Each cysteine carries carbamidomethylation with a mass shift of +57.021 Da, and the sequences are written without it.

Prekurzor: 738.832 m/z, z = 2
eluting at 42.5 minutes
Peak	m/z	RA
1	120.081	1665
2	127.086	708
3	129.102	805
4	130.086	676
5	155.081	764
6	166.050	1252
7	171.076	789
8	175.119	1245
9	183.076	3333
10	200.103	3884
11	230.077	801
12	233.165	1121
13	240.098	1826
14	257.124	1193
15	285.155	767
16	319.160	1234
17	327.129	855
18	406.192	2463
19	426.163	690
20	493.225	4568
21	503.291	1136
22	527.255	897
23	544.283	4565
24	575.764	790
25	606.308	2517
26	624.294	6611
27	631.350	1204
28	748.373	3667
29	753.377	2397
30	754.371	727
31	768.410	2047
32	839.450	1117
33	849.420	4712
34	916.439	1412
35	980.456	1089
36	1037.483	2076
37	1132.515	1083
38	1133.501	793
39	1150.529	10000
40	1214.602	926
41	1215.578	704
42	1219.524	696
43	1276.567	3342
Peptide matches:
#1 AQGSTDYFLSSGDK isolated at M+1 (confidence 90%)
Formula: C63H94N16O25; Calculated mass: 1474.6576 Da; Explained intensity: 40%; Bond coverage: 9 of 13; Protein match: Phytanoyl-CoA dioxygenase domain-containing protein 1 (PHYHD1, Q5SRE7); Location: 63-76; Taxon: Homo sapiens; Precursor neutral mass: 1475.649 Da (M+1 peak); Residues the ladder does not order: A1-Q2, T5-D6, G12-K14
Ions assigned: y(5)+ 493.225, b(2)+ 200.103, y(12)+ 1276.567, b(2)-NH3+ 183.076, y(6)+ 606.308, y(4)+ 406.192, y(7)+ 753.377, b(3)-NH3+ 240.098, imm F 120.081, y(8)+ 916.439, y(3)+ 319.160, b(3)+ 257.124, y(10)+ 1132.515, b(4)-NH3+ 327.129, y(1)-H2O+ 129.102, DYF internal 426.163, y(1)-NH3+ 130.086

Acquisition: The sample originates from Homo sapiens. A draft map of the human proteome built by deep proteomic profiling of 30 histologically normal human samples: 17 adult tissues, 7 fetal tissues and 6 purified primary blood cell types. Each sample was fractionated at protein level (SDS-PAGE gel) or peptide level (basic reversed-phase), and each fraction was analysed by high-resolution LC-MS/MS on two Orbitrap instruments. Peptides were generated by digestion with trypsin. The spectra were recorded with HCD fragmentation.